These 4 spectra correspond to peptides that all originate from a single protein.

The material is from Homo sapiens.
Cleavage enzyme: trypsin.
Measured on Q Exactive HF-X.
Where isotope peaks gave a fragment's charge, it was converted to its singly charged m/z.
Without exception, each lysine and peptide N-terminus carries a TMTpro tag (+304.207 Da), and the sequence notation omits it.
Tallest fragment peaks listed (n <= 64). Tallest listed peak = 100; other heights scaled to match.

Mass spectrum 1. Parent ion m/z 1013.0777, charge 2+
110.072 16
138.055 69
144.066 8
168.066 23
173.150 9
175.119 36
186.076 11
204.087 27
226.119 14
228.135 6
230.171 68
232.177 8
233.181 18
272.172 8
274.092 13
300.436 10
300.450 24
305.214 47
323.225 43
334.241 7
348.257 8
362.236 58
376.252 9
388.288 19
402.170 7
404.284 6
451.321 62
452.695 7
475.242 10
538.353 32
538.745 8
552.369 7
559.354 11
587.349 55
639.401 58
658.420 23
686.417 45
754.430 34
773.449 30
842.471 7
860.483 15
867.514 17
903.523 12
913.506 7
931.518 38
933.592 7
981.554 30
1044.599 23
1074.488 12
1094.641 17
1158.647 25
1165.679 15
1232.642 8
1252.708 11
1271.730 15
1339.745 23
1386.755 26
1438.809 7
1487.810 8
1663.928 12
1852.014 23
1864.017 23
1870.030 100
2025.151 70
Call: GPQVSSALNLDTSK
Probability correct: 99%
Fragment matches:
226.12 internal PQ
228.14 internal QV
305.21 tag ion
334.24 a1
362.24 b1
451.32 y1
538.35 y2
559.35 a3
587.35 b3
639.40 y3
658.42 a4
686.42 b4
754.43 y4
773.45 b5
842.47 b6-H2O
860.48 b6
867.51 y5
903.52 a7
913.51 b7-H2O
931.52 b7
981.55 y6
1044.60 b8
1094.64 y7
1158.65 b9
1165.68 y8
1252.71 y9
1271.73 b10
1339.75 y10
1386.76 b11
1438.81 y11
1487.81 b12
1663.93 y13
2025.15 parent

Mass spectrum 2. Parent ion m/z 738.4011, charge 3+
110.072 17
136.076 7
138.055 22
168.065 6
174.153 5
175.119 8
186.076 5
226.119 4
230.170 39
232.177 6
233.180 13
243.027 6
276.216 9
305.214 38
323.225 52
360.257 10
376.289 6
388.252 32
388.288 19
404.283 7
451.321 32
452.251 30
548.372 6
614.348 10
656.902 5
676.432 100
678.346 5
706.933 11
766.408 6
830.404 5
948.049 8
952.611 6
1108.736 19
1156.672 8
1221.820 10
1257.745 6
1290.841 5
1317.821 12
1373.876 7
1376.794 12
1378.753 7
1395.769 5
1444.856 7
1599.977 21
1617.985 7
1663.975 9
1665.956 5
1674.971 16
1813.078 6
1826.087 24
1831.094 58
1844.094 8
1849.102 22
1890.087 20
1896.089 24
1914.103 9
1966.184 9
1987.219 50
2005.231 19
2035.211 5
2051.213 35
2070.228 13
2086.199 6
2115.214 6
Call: M(ox)PEM(ox)S(ph)IKPQK
Probability correct: 99%
Fragment matches:
305.21 tag ion
451.32 y1
452.25 b1
614.35 b3-CH4SO
676.43 y3
678.35 b3
1108.74 y4
1221.82 y5
1290.84 y6-H3PO4
1663.98 y9-H3PO4

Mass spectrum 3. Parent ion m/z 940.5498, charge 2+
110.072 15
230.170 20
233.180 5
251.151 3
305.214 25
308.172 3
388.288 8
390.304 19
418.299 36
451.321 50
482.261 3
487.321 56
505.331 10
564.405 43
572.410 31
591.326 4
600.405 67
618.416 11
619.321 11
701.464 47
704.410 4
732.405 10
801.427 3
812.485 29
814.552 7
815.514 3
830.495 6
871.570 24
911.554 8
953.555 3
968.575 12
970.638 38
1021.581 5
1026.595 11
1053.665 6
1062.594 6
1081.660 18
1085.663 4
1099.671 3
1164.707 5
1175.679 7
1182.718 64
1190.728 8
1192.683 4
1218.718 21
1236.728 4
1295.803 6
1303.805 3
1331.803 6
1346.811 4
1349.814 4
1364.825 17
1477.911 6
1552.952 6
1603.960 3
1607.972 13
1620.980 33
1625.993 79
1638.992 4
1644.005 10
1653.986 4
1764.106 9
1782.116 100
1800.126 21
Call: IS(ph)IPDVGLHLK
Probability correct: 99%
Fragment matches:
110.07 immonium H
251.15 internal LH
305.21 tag ion
308.17 internal GLH
390.30 a1
418.30 b1
451.32 y1
482.26 internal PDVGL
487.32 b2-H3PO4
564.41 y2
600.41 b3-H3PO4
619.32 internal PDVGLH
701.46 y3
812.49 b5-H3PO4
814.55 y4
871.57 y5
911.55 b6-H3PO4
968.58 b7-H3PO4
970.64 y6
1081.66 b8-H3PO4
1085.66 y7
1164.71 y8-H2O
1182.72 y8
1218.72 b9-H3PO4
1295.80 y9
1331.80 b10-H3PO4
1364.83 y10-H3PO4

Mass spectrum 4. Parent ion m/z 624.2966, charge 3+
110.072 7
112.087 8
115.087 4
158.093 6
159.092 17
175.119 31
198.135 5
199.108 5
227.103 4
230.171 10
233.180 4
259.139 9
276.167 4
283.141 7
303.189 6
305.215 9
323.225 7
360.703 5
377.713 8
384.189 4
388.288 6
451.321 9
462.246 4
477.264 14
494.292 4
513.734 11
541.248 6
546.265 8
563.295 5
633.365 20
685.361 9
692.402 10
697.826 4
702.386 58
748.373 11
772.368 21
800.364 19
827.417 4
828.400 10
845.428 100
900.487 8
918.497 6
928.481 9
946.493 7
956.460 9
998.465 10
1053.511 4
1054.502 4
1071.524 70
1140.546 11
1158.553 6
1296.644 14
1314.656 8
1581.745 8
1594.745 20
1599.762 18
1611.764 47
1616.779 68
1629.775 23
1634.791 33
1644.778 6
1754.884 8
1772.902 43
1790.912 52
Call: GDRS(ph)PEPGQTWTR
Probability correct: 99%
Fragment matches:
112.09 immonium R-NH3
158.09 y1-NH3
159.09 immonium W
175.12 y1
199.11 internal PE-CO
227.10 internal PE
259.14 y2-NH3
276.17 y2
283.14 internal PGQ
305.22 tag ion
384.19 internal PGQT
462.25 y3
477.26 b2
513.73 b6^2
546.27 y4-NH3
563.30 y4
633.37 b3
702.39 b4-H3PO4
748.37 y6
772.37 a4
800.36 b4
827.42 y7-H2O
828.40 y7-NH3
845.43 y7
928.48 b6-H3PO4
956.46 y8-H2O
1053.51 y9-H2O
1054.50 y9-NH3
1071.52 y9
1140.55 y10-H3PO4
1296.64 y11-H3PO4

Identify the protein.
Neuroblast differentiation-associated protein AHNAK (AHNAK, Q09666).